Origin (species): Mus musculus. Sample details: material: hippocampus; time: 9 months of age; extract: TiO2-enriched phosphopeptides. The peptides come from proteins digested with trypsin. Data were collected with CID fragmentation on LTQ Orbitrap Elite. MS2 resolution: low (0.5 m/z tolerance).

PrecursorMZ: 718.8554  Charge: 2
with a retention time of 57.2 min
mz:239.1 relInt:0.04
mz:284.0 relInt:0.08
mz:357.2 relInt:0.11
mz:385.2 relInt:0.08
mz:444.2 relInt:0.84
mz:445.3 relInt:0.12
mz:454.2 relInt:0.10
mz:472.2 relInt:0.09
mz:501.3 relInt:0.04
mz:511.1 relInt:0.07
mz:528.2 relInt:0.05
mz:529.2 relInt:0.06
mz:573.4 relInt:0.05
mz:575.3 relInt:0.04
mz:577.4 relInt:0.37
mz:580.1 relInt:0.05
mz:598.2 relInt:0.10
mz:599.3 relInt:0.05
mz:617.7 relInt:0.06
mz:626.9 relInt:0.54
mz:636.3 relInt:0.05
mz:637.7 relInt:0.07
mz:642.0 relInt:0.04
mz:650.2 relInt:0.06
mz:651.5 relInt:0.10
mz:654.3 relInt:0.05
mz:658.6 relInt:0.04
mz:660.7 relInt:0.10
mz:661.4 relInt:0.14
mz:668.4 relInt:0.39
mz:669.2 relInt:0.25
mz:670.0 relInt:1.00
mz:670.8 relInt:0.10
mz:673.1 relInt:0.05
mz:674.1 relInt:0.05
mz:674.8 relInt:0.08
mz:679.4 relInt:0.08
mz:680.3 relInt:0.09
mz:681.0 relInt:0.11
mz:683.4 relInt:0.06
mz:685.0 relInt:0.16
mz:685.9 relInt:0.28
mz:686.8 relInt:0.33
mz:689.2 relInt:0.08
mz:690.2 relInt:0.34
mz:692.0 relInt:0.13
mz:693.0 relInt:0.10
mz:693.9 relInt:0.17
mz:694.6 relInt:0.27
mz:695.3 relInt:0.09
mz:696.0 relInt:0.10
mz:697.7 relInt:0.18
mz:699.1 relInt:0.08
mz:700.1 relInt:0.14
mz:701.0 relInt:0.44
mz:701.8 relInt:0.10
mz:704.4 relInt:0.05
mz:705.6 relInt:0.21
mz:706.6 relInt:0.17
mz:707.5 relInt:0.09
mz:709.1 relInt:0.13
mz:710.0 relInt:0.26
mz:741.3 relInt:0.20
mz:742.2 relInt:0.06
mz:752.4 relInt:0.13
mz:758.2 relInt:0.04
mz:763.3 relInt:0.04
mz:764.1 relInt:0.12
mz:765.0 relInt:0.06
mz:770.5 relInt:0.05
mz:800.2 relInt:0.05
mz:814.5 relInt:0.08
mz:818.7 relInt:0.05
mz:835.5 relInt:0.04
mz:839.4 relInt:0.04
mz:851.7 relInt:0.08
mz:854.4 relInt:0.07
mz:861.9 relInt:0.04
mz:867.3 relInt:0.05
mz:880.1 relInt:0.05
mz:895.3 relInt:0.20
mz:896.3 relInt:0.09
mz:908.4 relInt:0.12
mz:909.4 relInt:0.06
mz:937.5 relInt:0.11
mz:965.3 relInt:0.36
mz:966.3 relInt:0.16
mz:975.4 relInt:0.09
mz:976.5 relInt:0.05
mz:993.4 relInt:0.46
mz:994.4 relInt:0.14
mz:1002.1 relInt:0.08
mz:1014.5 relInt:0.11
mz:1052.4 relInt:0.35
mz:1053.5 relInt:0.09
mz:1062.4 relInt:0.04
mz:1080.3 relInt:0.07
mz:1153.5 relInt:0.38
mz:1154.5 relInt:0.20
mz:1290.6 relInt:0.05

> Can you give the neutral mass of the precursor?
1435.696 Da, which is the difference m/z − 1.00728 multiplied by 2.

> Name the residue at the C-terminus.
It is lysine (K).

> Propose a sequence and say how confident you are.
ALVTSGS[Phospho]PAESPLK
Est. probability: 99%
Not ruled out: -

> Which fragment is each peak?
357.2 [y3], 444.2 [y4], 573.4 [y5], 741.3 [y7], 908.4 [y8], 965.3 [y9], 1052.4 [y10], 1153.5 [y11], 577.4 [y11 2+], 626.9 [y12 2+], 683.4 [y13 2+], 284.0 [b3], 385.2 [b4], 472.2 [b5], 529.2 [b6], 993.4 [b10], 1080.3 [b11], 1290.6 [b13], 867.3 [y9-H3PO4], 528.2 [y11-H3PO4 2+], 454.2 [b5-H2O], 598.2 [b7-H3PO4], 695.3 [b8-H3PO4], 975.4 [b10-H2O], 1062.4 [b11-H2O], 501.3 [a6], 670.0 [precursor-H3PO4 2+], 710.0 [precursor-H2O 2+], 445.3 [y4 isotope], 599.3 [b7-H3PO4 isotope], 742.2 [y7 isotope], 909.4 [y8 isotope], 966.3 [y9 isotope], 976.5 [b10-H2O isotope], 994.4 [b10 isotope], 1053.5 [y10 isotope]